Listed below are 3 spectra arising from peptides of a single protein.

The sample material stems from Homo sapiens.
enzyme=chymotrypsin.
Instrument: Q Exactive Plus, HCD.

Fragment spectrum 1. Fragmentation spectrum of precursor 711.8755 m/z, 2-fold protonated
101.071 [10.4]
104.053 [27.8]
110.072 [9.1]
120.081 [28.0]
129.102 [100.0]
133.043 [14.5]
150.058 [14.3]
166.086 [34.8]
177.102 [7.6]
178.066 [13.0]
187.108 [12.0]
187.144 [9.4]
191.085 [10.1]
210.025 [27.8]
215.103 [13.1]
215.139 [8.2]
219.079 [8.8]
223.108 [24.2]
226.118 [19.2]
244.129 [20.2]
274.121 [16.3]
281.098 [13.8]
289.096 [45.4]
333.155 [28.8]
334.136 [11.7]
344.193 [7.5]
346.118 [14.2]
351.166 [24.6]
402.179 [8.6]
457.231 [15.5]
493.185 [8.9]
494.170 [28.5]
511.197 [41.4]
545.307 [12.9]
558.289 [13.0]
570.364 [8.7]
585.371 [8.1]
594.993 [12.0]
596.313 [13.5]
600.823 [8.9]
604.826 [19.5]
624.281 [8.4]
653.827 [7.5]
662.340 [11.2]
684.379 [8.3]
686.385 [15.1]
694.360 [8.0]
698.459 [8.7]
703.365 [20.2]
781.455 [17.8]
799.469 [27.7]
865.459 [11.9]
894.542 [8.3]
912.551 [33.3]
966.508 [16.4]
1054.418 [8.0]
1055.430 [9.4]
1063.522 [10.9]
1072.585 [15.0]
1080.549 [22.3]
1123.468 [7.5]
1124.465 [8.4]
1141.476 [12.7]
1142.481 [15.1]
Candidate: VDKNTKIIC[+57.0215]QGF
Estimated confidence: high, 99%
Fragment assignments: 166.086 (y1) | 223.108 (y2) | 351.166 (y3) | 511.197 (y4) | 624.281 (y5) | 865.459 (y7) | 966.508 (y8) | 1080.549 (y9) | 604.826 (y10++) | 662.340 (y11++) | 215.103 (b2) | 558.289 (b5) | 686.385 (b6) | 799.469 (b7) | 912.551 (b8) | 1072.585 (b9) | 600.823 (b10++) | 333.155 (y3-H2O) | 334.136 (y3-NH3) | 493.185 (y4-H2O) | 494.170 (y4-NH3) | 1063.522 (y9-NH3) | 596.313 (y10-NH3++) | 653.827 (y11-NH3++) | 781.455 (b7-H2O) | 894.542 (b8-H2O) | 187.108 (a2) | 703.365 (prec-NH3++) | 244.129 (int. DK) | 274.121 (int. IC[+57.0215]) | 289.096 (int. C[+57.0215]Q) | 344.193 (int. KNT) | 346.118 (int. C[+57.0215]QG) | 402.179 (int. IC[+57.0215]Q) | 101.071 (Imm-Q) | 120.081 (Imm-F) | 133.043 (Imm-C(cam))

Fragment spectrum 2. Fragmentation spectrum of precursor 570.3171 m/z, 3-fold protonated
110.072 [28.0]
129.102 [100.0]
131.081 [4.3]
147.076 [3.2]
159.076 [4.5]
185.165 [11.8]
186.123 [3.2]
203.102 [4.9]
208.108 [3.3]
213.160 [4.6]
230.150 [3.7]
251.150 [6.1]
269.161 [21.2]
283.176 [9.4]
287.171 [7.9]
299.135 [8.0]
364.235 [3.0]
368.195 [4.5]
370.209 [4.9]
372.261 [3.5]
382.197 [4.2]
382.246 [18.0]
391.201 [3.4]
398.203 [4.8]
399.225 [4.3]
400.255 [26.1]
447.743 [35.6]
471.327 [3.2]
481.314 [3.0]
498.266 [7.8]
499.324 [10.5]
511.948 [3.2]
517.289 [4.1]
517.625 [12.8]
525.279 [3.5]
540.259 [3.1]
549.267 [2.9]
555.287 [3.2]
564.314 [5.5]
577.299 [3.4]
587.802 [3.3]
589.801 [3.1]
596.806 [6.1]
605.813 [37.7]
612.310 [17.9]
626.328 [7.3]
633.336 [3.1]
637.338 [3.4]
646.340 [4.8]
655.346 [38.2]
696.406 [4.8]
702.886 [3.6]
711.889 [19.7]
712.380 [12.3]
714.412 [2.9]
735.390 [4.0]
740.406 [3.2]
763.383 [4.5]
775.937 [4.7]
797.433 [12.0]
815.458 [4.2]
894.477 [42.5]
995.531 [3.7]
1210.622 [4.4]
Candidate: GTKLVGGTTPGKGGQTHL
Estimated confidence: high, 99%
Fragment assignments: 269.161 (y2) | 370.209 (y3) | 498.266 (y4) | 555.287 (y5) | 612.310 (y6) | 740.406 (y7) | 797.433 (y8) | 894.477 (y9) | 447.743 (y9++) | 995.531 (y10) | 577.299 (y12++) | 1210.622 (y13) | 605.813 (y13++) | 655.346 (y14++) | 711.889 (y15++) | 775.937 (y16++) | 517.625 (y16+++) | 159.076 (b2) | 287.171 (b3) | 400.255 (b4) | 499.324 (b5) | 714.412 (b8) | 815.458 (b9) | 251.150 (y2-H2O) | 596.806 (y13-H2O++) | 646.340 (y14-H2O++) | 702.886 (y15-H2O++) | 382.246 (b4-H2O) | 481.314 (b5-H2O) | 696.406 (b8-H2O) | 712.380 (b16-NH3++) | 131.081 (a2) | 372.261 (a4) | 471.327 (a5) | 564.314 (prec-H2O+++) | 185.165 (int. LV-CO) | 186.123 (int. GK) | 203.102 (int. TT) | 213.160 (int. LV) | 230.150 (int. TK) | 283.176 (int. PGK) | 525.279 (int. PGKGGQ) | 110.072 (Imm-H)

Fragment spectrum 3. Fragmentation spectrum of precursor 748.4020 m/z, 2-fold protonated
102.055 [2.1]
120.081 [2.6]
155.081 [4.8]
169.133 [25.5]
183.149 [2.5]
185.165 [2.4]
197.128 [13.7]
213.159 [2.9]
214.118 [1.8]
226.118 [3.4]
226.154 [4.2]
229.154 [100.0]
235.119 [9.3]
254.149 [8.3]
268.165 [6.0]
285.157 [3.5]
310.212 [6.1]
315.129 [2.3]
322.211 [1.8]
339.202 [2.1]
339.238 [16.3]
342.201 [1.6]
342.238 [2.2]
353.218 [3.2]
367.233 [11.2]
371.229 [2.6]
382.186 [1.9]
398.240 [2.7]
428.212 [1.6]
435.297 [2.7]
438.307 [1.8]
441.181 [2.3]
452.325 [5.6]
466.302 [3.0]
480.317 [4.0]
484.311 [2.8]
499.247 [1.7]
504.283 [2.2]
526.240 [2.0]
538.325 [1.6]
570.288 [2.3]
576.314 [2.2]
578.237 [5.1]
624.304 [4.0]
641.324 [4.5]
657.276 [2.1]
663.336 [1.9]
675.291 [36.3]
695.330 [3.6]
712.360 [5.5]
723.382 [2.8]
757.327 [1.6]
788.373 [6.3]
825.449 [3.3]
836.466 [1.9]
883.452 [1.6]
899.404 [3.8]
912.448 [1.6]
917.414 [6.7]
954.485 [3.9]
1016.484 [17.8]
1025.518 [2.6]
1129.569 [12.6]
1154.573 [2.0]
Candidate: AAAAINEAIEAEIPL
Estimated confidence: high, 99%
Fragment assignments: 229.154 (y2) | 342.238 (y3) | 214.118 (b3) | 285.157 (b4) | 398.240 (b5) | 641.324 (b7) | 712.360 (b8) | 825.449 (b9) | 954.485 (b10) | 1025.518 (b11) | 1154.573 (b12) | 624.304 (b7-NH3) | 695.330 (b8-NH3) | 315.129 (int. NEA) | 428.212 (int. AINE) | 102.055 (Imm-E)
Likely interfering peptide: LGPVIVEIPHFGSM (2+), giving 268.165 (b3) | 367.233 (b4) | 441.181 (y4) | 480.317 (b5) | 578.237 (y5) | 675.291 (y6) | 788.373 (y7) | 917.414 (y8) | 1016.484 (y9) | 1129.569 (y10)

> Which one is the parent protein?
Succinate--CoA ligase [ADP/GDP-forming] subunit alpha, mitochondrial (SUCLG1, P53597).

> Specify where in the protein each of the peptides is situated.
VDKNTKIICQGF (52-63), GTKLVGGTTPGKGGQTHL (79-96), AAAAINEAIEAEIPL (125-139).

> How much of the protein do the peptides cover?
45 of 346 residues; coverage 13%.